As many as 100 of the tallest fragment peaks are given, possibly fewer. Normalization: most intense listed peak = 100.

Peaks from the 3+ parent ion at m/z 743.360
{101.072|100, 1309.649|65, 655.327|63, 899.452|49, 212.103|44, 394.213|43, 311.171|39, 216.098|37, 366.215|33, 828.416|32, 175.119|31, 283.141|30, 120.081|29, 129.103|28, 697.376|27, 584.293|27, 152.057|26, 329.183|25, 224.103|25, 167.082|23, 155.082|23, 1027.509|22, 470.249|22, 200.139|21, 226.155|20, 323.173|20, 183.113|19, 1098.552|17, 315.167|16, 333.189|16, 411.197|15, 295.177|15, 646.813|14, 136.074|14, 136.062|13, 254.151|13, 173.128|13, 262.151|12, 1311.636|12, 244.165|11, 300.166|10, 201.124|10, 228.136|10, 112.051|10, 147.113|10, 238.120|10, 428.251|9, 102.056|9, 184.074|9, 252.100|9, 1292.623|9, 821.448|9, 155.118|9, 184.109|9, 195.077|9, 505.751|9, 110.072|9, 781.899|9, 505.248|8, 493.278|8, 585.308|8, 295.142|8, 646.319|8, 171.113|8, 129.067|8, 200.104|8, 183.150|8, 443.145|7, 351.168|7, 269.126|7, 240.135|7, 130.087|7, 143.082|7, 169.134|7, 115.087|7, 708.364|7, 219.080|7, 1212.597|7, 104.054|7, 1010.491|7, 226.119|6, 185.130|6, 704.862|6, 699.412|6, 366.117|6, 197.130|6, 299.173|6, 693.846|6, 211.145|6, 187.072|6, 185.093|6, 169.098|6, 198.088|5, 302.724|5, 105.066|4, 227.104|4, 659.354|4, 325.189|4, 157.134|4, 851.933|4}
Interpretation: LSQVAS[Phospho]PGVPNAQAMLNHASR, probability 99%
Modified residues: phosphorylation on S6 | Chemical formula: C90H151N30O32PS | Calculated mass: 2227.0569 Da | Backbone bonds with an ion: 17 of 20 | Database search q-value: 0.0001 | Source protein: Transcriptional activator HAP2 (NCU03033, Q7SGY4) | Location: 142-162 | Taxon: Neurospora crassa | Measured neutral mass: 2227.058 Da | Order taken from the database: L1-S2, A5-S6, P7-G8
Assigned peaks: Q immonium at 101.072, y12 at 1309.649, y12++ at 655.327, y8 at 899.452, b3-H2O at 311.171, y7 at 828.416, y1 at 175.119, PNA internal at 283.141, y6 at 697.376, y5 at 584.293, b3 at 329.183, y9 at 1027.509, y4 at 470.249, b2-H2O at 183.113, y10 at 1098.552, SQV internal at 315.167, y3 at 333.189, PNAQ internal at 411.197, y12-NH3++ at 646.813, PGV internal at 254.151, a2 at 173.128, y2 at 262.151, b2 at 201.124, b4 at 428.251, y12-NH3 at 1292.623, b9-H3PO4 at 821.448, y9-NH3++ at 505.751, H immonium at 110.072, y15++ at 781.899, y12-H2O++ at 646.319, y11 at 1212.597, M immonium at 104.054, y9-NH3 at 1010.491, y13++ at 704.862, QVA internal at 299.173, y17-H3PO4++ at 851.933

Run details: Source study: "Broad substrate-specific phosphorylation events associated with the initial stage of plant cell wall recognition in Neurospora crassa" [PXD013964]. The sample under study is from Neurospora crassa. The peptides come from proteins digested with trypsin. Instrument: Q Exactive.